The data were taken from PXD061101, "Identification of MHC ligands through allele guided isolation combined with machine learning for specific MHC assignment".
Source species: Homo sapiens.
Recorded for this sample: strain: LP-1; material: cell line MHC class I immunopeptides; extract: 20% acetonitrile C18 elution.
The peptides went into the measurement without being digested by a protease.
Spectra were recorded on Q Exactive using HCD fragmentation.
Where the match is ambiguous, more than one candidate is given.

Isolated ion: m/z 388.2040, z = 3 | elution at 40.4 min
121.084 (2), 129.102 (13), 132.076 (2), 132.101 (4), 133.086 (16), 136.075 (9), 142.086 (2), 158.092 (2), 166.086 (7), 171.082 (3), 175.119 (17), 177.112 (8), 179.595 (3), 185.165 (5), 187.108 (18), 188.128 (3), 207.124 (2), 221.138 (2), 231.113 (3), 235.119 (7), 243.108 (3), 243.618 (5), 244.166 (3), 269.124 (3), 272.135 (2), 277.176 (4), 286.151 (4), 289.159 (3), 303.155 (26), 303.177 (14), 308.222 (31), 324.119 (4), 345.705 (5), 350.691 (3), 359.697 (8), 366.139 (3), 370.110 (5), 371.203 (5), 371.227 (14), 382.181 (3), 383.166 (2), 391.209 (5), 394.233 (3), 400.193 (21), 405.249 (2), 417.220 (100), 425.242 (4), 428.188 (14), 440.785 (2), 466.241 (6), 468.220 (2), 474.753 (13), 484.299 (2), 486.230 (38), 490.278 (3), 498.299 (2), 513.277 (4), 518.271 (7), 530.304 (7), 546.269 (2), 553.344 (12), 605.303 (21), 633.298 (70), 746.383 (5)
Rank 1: DVRDFINQR
Reliability: 0.99
Calculated monoisotopic mass: 1161.5891 Da
Precursor mass error: +0.9 ppm
Share of listed intensity explained: 58%
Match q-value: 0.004
Fragment matches: 158.092 [y1-17], 175.119 [y1], 187.108 [a2], 243.108 [int NQ], 243.618 [b4^2+], 272.135 [int RD], 286.151 [y2-17], 303.177 [y2], 371.203 [b3], 400.193 [y3-17], 417.220 [y3], 466.241 [y7-17^2+], 468.220 [b4-18], 474.753 [y7^2+], 486.230 [b4], 513.277 [y4-17], 518.271 [int VRDF], 530.304 [y4], 605.303 [a5], 633.298 [b5], 746.383 [b6]